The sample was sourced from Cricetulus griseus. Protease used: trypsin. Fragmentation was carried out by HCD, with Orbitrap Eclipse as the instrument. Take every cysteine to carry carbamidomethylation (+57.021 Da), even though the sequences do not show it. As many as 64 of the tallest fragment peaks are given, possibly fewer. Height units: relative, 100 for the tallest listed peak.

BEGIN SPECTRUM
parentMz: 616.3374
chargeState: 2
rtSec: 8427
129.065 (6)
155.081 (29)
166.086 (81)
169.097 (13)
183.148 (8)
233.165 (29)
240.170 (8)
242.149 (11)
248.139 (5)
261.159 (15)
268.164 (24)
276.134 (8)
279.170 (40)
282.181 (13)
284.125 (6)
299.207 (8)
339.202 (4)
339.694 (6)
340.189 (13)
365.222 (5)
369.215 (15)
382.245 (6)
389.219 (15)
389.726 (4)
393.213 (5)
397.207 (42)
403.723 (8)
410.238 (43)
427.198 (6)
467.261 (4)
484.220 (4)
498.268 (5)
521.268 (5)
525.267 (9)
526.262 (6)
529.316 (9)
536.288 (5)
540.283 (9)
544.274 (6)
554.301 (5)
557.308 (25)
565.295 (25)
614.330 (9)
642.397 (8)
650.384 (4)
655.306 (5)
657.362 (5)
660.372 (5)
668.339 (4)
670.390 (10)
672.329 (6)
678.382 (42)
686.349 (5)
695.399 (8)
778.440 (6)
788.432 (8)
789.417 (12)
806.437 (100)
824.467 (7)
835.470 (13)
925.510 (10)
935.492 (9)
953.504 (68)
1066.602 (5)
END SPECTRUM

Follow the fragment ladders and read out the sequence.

The neutral mass of the precursor (m/z 616.3374, 2+) is 1230.660 Da.

y ladder (C-terminus first), start = water + proton (19.018):
y1 166.086: +147.068 = F
y2 279.170: +113.084 = L/I
y4 554.301: +275.131 = maybe F + Q, or K + M(+15.99); order not shown
y(n) 835.470: +281.169 = a gap, left open
Between the last y ion and the whole peptide (MH+): 396.20 = a gap, left open

Beginning at a proton (1.007), read the b ions from the N-terminus:
b2 155.081: +154.074 = maybe G + P; order not shown
b3 268.164: +113.083 = L/I
b4 397.207: +129.043 = E
b6 565.295: +168.088 = maybe A + P; order not shown
b7 678.382: +113.087 = L/I
b8 806.437: +128.055 = Q
b9 953.504: +147.067 = F
Last b ion to MH+ minus water: 260.15 = maybe F + L/I; order not shown

That gives <gap 154.074>LE<gap 168.088>LQFLF; these steps do not settle the rest. L is written for L/I.

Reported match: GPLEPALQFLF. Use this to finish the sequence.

- GP: calculated 154.074, observed 154.074
- PA: calculated 168.090, observed 168.088
Total: 1230.665 Da calculated, 1230.660 Da from the precursor.

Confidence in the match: 0.99
Interpreted peaks:
* 806.437 = b8
* 166.086 = y1
* 953.504 = b9
* 410.238 = int. PALQ
* 397.207 = b4
* 678.382 = b7
* 279.170 = y2
* 155.081 = b2
* 565.295 = b6
* 557.308 = int. PALQF
* 268.164 = b3
* 369.215 = a4
* 389.219 = int. LQF
* 261.159 = y2-H2O
* 282.181 = int. PAL
* 169.097 = int. PA
* 835.470 = y7
* 789.417 = b8-NH3
* 242.149 = int. LQ
* 670.390 = int. PALQFL
* 925.510 = a9
* 935.492 = b9-H2O
* 788.432 = b8-H2O
* 276.134 = int. QF
* 240.170 = a3
* 778.440 = a8
* 660.372 = b7-H2O
* 536.288 = y4-H2O
* 554.301 = y4
* 248.139 = int. QF-CO
* 650.384 = a7